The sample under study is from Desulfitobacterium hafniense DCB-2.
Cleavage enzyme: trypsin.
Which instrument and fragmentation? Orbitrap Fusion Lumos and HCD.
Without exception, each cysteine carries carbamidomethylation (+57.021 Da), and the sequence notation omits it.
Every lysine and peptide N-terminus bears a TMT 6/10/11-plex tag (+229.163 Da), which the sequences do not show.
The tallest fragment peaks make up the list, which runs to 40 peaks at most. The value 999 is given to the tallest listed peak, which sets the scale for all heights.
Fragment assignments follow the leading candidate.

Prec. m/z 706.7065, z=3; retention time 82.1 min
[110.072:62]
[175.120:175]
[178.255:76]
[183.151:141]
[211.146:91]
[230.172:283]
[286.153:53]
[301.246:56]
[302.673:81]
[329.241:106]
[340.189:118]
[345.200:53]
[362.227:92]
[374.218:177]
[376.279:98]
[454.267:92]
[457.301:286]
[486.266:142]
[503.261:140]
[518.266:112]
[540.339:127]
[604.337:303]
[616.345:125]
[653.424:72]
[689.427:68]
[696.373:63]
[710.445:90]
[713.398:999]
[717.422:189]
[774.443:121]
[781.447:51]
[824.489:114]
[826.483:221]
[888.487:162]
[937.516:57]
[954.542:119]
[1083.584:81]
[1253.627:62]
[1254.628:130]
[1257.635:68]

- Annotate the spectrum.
  175.120  y1 +R
374.218  y3 +AQ
503.261  y4 +E
616.345  y5 +L
713.398  y6 +P
826.483  y7 +L
954.542  y8 +Q
1083.584  y9 +E
329.241  b1 +V
457.301  b2 +Q
604.337  b3 +M[+15.9949]
717.422  b4 +I
774.443  b5 +G
888.487  b6 +N
286.153  y2-NH3
696.373  y6-NH3
937.516  y8-NH3
540.339  b3-CH4SO
653.424  b4-CH4SO
710.445  b5-CH4SO
824.489  b6-CH4SO
301.246  a1
689.427  a4
183.151  internal LP-CO
211.146  internal LP
340.189  internal PLE
230.172  cleaved tag

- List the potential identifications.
  VQM[+15.9949]IGNM[+15.9949]EQLPLEAQR
Probability correct: 0.99

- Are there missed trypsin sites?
  It has none.

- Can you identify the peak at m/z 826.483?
  m/z: 826.483 | Ion: y7 | Description: the last 7 residues (LPLEAQR), charge 1+

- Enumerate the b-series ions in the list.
  b1, b2, b3, b4, b5 and b6.

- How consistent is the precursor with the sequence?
  Referenced to the computed m/z of 706.7010, the error is +7.8 ppm.